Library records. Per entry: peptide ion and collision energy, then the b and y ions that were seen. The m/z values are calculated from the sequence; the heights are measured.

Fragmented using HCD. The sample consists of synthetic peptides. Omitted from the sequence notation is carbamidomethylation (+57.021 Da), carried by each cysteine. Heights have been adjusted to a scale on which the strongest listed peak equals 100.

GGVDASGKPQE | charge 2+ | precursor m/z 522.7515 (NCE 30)
148.0604[14.0] y(1)
214.1186[34.0] b(3)
329.1456[36.0] b(4)
373.1718[84.0] y(3)
400.1827[20.0] b(5)
501.2667[10.0] y(4)
558.2882[43.0] y(5)
645.3203[100.0] y(6)
716.3574[67.0] y(7)
831.3843[99.0] y(8)
897.4424[7.0] b(10)

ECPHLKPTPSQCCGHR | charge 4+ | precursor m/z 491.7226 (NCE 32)
175.1190[23.0] y(1)
265.1186[2.0] y(4)++
290.0805[13.0] b(2)
312.1779[8.0] y(2)
334.4728[10.0] y(8)+++
345.1339[9.0] y(5)++
369.1993[39.0] y(3)
400.5063[2.0] y(10)+++
409.1632[5.0] y(6)++
452.6793[11.0] y(7)++
482.2395[3.0] b(8)++
501.2056[100.0] y(8)++
526.5856[22.0] y(13)+++
529.2300[40.0] y(4)
551.7295[11.0] y(9)++
558.9366[39.0] y(14)+++
574.2819[9.0] b(10)++
600.2559[29.0] y(10)++
612.2801[2.0] y(15)+++
637.2762[3.0] b(5)
638.3112[3.0] b(11)++
664.3033[12.0] y(11)++
689.2606[48.0] y(5)
720.8454[11.0] y(12)++
789.3748[3.0] y(13)++
817.3192[17.0] y(6)
904.3513[21.0] y(7)
1001.4040[21.0] y(8)
1199.5044[7.0] y(10)
1789.7567[2.0] b(15)

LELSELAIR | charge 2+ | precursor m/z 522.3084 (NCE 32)
175.1190[8.0] y(1)
243.1339[56.0] b(2)
288.2030[3.0] y(2)
356.2180[3.0] b(3)
359.2401[9.0] y(3)
443.2500[1.0] b(4)
472.3242[17.0] y(4)
601.3668[16.0] y(5)
688.3988[62.0] y(6)
801.4828[100.0] y(7)
930.5255[23.0] y(8)

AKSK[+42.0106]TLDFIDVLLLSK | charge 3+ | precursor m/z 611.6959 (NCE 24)
147.1128[1.0] y(1)
200.1394[3.0] b(2)
234.1448[8.0] y(2)
347.2289[8.0] y(3)
393.7214[6.0] b(7)++
450.7919[8.0] y(8)++
457.2769[3.0] b(4)
460.3130[15.0] y(4)
467.2556[12.0] b(8)++
523.7977[3.0] b(9)++
524.3260[4.0] y(9)++
558.3246[4.0] b(5)
573.3970[23.0] y(5)
581.3112[12.0] b(10)++
630.8453[6.0] b(11)++
671.4086[4.0] b(6)
672.4655[19.0] y(6)
687.3874[4.0] b(12)++
743.9294[1.0] b(13)++
786.4356[25.0] b(7)
787.4924[100.0] y(7)
900.5764[17.0] y(8)
933.5040[54.0] b(8)
1046.5880[3.0] b(9)
1047.6449[5.0] y(9)
1161.6150[7.0] b(10)
1162.6718[6.0] y(10)
1260.6835[1.0] b(11)

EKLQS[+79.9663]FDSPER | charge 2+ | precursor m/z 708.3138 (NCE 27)
175.1190[22.0] y(1)
258.1448[10.0] b(2)
371.2289[58.0] b(3)
401.2143[38.0] y(3)
488.2463[100.0] y(4)
499.2875[18.0] b(4)
579.7450[14.0] y(9)++
603.2733[30.0] y(5)
643.7925[18.0] y(10)++
750.3417[42.0] y(6)
917.3400[35.0] y(7)
928.3812[25.0] b(7)
1158.4827[37.0] y(9)

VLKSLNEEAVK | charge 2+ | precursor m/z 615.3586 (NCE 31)
147.1128[27.0] y(1)
213.1598[14.0] b(2)
246.1812[6.0] y(2)
317.2183[10.0] y(3)
341.2547[3.0] b(3)
428.2867[6.0] b(4)
446.2609[5.0] y(4)
457.2531[3.0] b(8)++
492.7717[3.0] b(9)++
509.2824[100.0] y(9)++
541.3708[3.0] b(5)
565.8244[32.0] y(10)++
575.3035[4.0] y(5)
689.3464[10.0] y(6)
802.4305[16.0] y(7)
889.4625[76.0] y(8)
913.4989[3.0] b(8)
984.5360[7.0] b(9)
1017.5575[49.0] y(9)
1083.6045[4.0] b(10)
1130.6416[4.0] y(10)

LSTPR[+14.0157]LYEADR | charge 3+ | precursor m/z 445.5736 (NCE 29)
175.1190[12.0] y(1)
201.1234[6.0] b(2)
361.1830[7.0] y(3)
468.7485[1.0] y(7)++
490.2256[3.0] y(4)
517.2749[37.0] y(8)++
567.7988[43.0] y(9)++
611.3148[100.0] y(10)++
653.2889[2.0] y(5)
766.3730[3.0] y(6)

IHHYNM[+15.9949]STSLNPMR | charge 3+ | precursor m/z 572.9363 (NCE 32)
175.1190[19.0] y(1)
202.1097[9.0] y(3)++
251.1503[30.0] b(2)
333.1613[38.0] b(5)++
388.2092[18.0] b(3)
403.2122[61.0] y(3)
406.6790[35.0] b(6)++
450.1951[15.0] b(7)++
500.7189[5.0] b(8)++
517.2551[66.0] y(4)
551.2725[8.0] b(4)
630.3392[45.0] y(5)
665.3154[19.0] b(5)
717.3712[100.0] y(6)
733.8294[10.0] y(12)++
802.3588[6.0] y(13)++
812.3508[10.0] b(6)
818.4189[37.0] y(7)
899.3829[4.0] b(7)
905.4509[27.0] y(8)
1052.4863[4.0] y(9)
1087.4625[4.0] b(9)

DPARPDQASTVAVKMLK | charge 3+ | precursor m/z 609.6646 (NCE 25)
147.1128[71.5] y(1)
260.1969[14.3] y(2)
345.2226[28.6] y(6)++
390.6854[57.1] b(7)++
391.2374[14.3] y(3)
394.7568[28.6] y(7)++
426.2039[85.7] b(8)++
445.2806[28.6] y(8)++
469.7200[42.9] b(9)++
488.7966[28.6] y(9)++
519.3323[14.3] y(4)
520.2438[28.6] b(10)++
569.7780[14.3] b(11)++
605.2966[57.1] b(12)++
618.4008[42.9] y(5)
689.4379[100.0] y(6)
772.4349[14.3] y(14)++
788.5063[57.1] y(7)
807.9534[28.6] y(15)++
840.9406[14.3] b(16)++
851.4006[28.6] b(8)
889.5540[42.9] y(8)
976.5859[28.6] y(9)